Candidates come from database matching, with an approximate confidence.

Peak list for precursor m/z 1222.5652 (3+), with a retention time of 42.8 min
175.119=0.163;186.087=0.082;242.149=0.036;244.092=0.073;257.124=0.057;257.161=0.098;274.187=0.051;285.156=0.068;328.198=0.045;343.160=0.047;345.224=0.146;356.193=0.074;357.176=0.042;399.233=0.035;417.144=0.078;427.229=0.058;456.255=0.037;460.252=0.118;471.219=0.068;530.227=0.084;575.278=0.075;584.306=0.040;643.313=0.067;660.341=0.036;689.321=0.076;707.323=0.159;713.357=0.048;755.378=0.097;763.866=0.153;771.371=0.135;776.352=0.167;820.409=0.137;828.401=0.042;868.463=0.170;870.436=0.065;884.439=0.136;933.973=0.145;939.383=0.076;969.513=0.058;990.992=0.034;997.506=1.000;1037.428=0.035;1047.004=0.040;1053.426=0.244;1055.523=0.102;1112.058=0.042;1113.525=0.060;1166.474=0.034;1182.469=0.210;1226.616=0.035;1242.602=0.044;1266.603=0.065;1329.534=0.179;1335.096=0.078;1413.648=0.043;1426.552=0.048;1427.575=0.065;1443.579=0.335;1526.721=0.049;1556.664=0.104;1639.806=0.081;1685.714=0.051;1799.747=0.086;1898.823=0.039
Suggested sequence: GGAVAADGRIEPGDM[Oxidation]LLQVNEINFENM[Dioxidation]SNDDAVR
Confidence: 85%
Could also be: something unlisted, probability 15%
PTMs: oxidation on M15 and dioxidation on M27; Chemical formula: C150H241N45O58S2; Theoretical neutral mass: 3664.6734 Da; Intensity explained: 90%; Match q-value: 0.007; Stretches of unproven order: G1-A3, D7-R9, P12-D14
What each peak is:
997.506 → b11
1443.579 → y12
1053.426 → y9
1182.469 → y10
1329.534 → y11
868.463 → b10
776.352 → y7
175.119 → y1
707.323 → b15++
763.866 → b16++
345.224 → y3
933.973 → b19++
820.409 → b17++
884.439 → b18++
460.252 → y4
1556.664 → y13
1055.523 → b21++
257.161 → y2-NH3
755.378 → b9
1799.747 → y15
530.227 → int(PGDM[Oxidation]L)
186.087 → b3
1639.806 → b17
1335.096 → y23++
417.144 → int(PGDM[Oxidation])
939.383 → y8
689.321 → y6
575.278 → y5
356.193 → b5
244.092 → int(NE)
471.219 → int(QVNE)
285.156 → b4
643.313 → int(PGDM[Oxidation]LL)
1266.603 → b14
969.513 → a11
427.229 → b6
274.187 → y2
1685.714 → y14
1526.721 → b16
1426.552 → y12-NH3
343.160 → int(VNE)
328.198 → y3-NH3
1242.602 → b24++
1413.648 → b15
357.176 → int(NEI)
1112.058 → b22++
1047.004 → b21-NH3++
1898.823 → y16
456.255 → int(GRIE)
242.149 → int(LQ)
399.233 → a6
990.992 → b20++

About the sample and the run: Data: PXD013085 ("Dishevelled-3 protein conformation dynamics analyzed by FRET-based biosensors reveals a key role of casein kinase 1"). Sample: Homo sapiens. The sample: strain: HEK293; material: immunoprecipitated FLAG-DVL3 gel band from cells; genotype: FLAG-DVL3 overexpression; extract: TiO2 phosphopeptide enrichment; method: nanoLC-MS/MS DDA HCD, 65 min gradient. Cleavage enzyme: trypsin. For these spectra the fragmentation method was HCD.